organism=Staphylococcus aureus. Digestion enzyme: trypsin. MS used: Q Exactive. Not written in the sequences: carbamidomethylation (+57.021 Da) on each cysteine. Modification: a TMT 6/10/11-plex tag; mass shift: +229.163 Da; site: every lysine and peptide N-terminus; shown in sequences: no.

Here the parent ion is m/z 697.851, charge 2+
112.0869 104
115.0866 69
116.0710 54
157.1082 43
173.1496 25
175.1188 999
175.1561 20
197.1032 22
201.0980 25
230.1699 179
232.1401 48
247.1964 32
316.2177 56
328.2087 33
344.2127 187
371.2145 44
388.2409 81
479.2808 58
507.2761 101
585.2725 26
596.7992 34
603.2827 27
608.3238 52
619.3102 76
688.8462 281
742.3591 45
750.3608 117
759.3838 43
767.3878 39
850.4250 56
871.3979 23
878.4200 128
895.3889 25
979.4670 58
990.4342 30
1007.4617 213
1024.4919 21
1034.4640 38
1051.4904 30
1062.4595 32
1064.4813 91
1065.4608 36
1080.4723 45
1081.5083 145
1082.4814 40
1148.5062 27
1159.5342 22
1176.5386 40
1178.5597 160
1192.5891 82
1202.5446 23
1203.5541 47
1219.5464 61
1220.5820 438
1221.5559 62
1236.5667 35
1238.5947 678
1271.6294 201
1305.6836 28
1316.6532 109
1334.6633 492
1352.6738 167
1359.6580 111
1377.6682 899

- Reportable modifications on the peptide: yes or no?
  Nope.

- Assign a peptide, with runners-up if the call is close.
  NYENQEGRR
Posterior probability: 0.99
Other candidates: n/a

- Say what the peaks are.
  immonium R-NH3 at 112.0869, y1-H2O at 157.1082, y1 at 175.1188, tag ion at 230.1699, a1 at 316.2177, b1 at 344.2127, y3-NH3 at 371.2145, y3 at 388.2409, a2 at 479.2808, b2 at 507.2761, a3 at 608.3238, precursor-H2O^2+ at 688.8462, y6-NH3 at 742.3591, b4 at 750.3608, y6 at 759.3838, a5 at 850.4250, y7-NH3 at 871.3979, b5 at 878.4200, a6 at 979.4670, b6-NH3 at 990.4342, b6 at 1007.4617, y8-NH3 at 1034.4640, y8 at 1051.4904, b7 at 1064.4813, a8 at 1192.5891, b8-NH3 at 1203.5541, b8 at 1220.5820

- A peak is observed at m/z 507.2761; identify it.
  Assignment for m/z 507.2761: b2, i.e. the first 2 residues (NY), charge 1+.

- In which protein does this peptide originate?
  Single-stranded DNA-binding protein (ssb_2, A0A0Z0SL74), residues 81 to 89; number of other genes with the same peptide: 2.

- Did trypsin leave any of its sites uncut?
  No cut occurred after R8, so the count is 1.